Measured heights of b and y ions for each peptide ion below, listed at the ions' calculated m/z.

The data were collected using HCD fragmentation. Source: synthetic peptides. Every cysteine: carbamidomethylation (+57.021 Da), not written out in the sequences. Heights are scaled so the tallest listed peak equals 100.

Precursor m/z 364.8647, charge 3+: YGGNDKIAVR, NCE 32
175.119, 42 "y1+"
221.092, 5 "b2+"
229.658, 1 "y4++"
274.187, 16 "y2+"
278.114, 2 "b3+"
293.705, 8 "y5++"
345.224, 100 "y3+"
351.219, 12 "y6++"
392.156, 2 "b4+"
408.240, 10 "y7++"
436.751, 14 "y8++"
458.309, 98 "y4+"
465.262, 56 "y9++"
507.183, 1 "b5+"
586.404, 31 "y5+"
635.278, 1 "b6+"
701.430, 19 "y6+"
815.473, 3 "y7+"

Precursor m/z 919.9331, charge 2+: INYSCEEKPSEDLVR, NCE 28
175.119, 10 "y1+"
228.134, 19 "b2+"
274.187, 2 "y2+"
387.271, 20 "y3+"
391.198, 9 "b3+"
478.230, 4 "b4+"
502.298, 7 "y4+"
536.785, 1 "y9++"
631.341, 1 "y5+"
638.260, 2 "b5+"
681.322, 10 "y11++"
718.373, 3 "y6+"
724.838, 27 "y12++"
726.801, 1 "b12++"
767.303, 5 "b6+"
806.370, 51 "y13++"
815.426, 100 "y7+"
863.391, 31 "y14++"
896.345, 10 "b7+"
943.521, 25 "y8+"
1024.440, 10 "b8+"
1072.563, 18 "y9+"
1201.606, 14 "y10+"
1337.568, 2 "b11+"
1361.637, 14 "y11+"
1448.669, 13 "y12+"
1452.595, 10 "b12+"
1565.679, 1 "b13+"
1611.732, 7 "y13+"
1664.747, 4 "b14+"

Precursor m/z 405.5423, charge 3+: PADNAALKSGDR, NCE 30
169.097, 11 "b2+"
175.119, 50 "y1+"
281.651, 11 "y5++"
284.124, 12 "b3+"
338.193, 5 "y6++"
347.167, 12 "y3+"
373.711, 5 "y7++"
398.167, 15 "b4+"
409.230, 12 "y8++"
434.199, 100 "y4+"
466.251, 21 "y9++"
469.204, 21 "b5+"
523.765, 39 "y10++"
540.241, 14 "b6+"
559.283, 81 "y11++"
562.294, 57 "y5+"
675.378, 35 "y6+"
746.416, 24 "y7+"